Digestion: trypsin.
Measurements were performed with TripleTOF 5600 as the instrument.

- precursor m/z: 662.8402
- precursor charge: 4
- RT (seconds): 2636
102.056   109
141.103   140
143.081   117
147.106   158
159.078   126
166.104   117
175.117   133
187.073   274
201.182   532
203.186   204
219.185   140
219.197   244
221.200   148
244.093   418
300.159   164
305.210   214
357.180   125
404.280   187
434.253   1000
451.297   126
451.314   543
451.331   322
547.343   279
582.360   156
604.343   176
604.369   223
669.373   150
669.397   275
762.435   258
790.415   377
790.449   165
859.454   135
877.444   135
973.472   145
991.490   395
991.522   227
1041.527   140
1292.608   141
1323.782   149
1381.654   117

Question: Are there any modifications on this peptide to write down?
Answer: Yes, the following: an iTRAQ 8-plex tag on the N-terminus and an iTRAQ 8-plex tag on K20.

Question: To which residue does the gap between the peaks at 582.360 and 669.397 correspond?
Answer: The step is 87.037; serine (S) has residue mass 87.032 and matches it.

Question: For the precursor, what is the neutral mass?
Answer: That works out to 2647.332 Da: (m/z − 1.00728) × 4.

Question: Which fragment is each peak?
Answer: imm(E) at 102.056, internal GE-CO at 159.078, internal GE at 187.073, internal GGE at 244.093, internal LGGE at 357.180, b1 at 434.253, y1 at 451.314, b2 at 547.343, y2 at 582.360, b3 at 604.369, y3 at 669.397, a5 at 762.435, b5 at 790.415, b6-H2O at 859.454, b6 at 877.444, b7-H2O at 973.472, b7 at 991.490, y7 at 1041.527, b10-H2O at 1292.608, b11 at 1381.654

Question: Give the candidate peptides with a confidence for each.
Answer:
1) (+304.21)-ELGGESNFGDALLDAGESMK(+304.21) - 99%

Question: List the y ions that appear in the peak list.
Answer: y1, y2, y3 and y7.

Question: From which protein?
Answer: Endophilin-A2 (SH3GL1, A0ABI8AR65), residues 103 to 122.

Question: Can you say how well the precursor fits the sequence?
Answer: The calculated m/z is 662.8388, so the error is +2.1 ppm.